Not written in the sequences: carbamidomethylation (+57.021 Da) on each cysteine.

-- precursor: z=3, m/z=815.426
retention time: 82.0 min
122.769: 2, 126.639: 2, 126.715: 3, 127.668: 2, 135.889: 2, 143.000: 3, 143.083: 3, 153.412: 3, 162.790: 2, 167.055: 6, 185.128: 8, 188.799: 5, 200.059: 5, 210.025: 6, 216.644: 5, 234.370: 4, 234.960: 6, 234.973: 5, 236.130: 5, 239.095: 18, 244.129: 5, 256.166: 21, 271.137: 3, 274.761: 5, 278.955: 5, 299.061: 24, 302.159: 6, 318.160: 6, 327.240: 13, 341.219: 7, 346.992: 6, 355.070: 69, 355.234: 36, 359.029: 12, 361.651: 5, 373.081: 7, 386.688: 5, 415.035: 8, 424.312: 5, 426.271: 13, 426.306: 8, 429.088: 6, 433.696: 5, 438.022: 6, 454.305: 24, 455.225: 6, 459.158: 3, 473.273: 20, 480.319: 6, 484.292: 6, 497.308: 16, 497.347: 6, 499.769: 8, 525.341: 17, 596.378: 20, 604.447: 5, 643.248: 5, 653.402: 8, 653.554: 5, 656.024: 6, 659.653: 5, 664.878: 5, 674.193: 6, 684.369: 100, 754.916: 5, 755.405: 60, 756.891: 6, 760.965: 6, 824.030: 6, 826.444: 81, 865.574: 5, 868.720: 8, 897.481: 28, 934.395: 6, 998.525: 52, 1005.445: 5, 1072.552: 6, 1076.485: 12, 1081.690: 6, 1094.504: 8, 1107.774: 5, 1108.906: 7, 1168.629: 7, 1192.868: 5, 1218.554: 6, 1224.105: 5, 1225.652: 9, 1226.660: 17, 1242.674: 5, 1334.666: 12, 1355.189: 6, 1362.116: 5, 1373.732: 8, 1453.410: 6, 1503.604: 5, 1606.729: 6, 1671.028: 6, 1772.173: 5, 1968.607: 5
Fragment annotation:
143.083: int AA
185.128: b2+
244.129: int TAA
256.166: b3+
327.240: a4+
341.219: int AVVA
355.234: b4+
426.306: a5+
454.305: b5+
473.273: y5+
497.347: a6+
499.769: y11++
525.341: b6+
596.378: b7+
653.402: b8+
684.369: y7+
755.405: y8+
756.891: y17-H2O++
826.444: y9+
897.481: y10+
998.525: y11+
1072.552: b12+
1168.629: y13+
1225.652: y14+
Peptide matches:
  ALAVVAAGTCSAFGGITAAAPNPTGAK (prob. 99%)
Molecular formula: C106H174N30O34S
Calculated mass: 2443.2529 Da
Intensity explained: 51%
Bonds covered: 16 of 26
Organism: Dehalococcoides mccartyi
Neutral mass: 2443.256 Da
Stretches of unproven order: A1-L2, T9-A12, G15-I16, P21-N22, P23-K27

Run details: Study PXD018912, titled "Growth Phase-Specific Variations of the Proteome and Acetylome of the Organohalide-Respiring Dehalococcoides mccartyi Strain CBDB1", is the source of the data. This sample is of Dehalococcoides mccartyi CBDB1 origin. Sample details: strain: CBDB1; material: cells; medium: carbonate-buffered synthetic medium with acetate, hydrogen and 1,2,3-trichlorobenzene. The protein sample was treated with trypsin for digestion.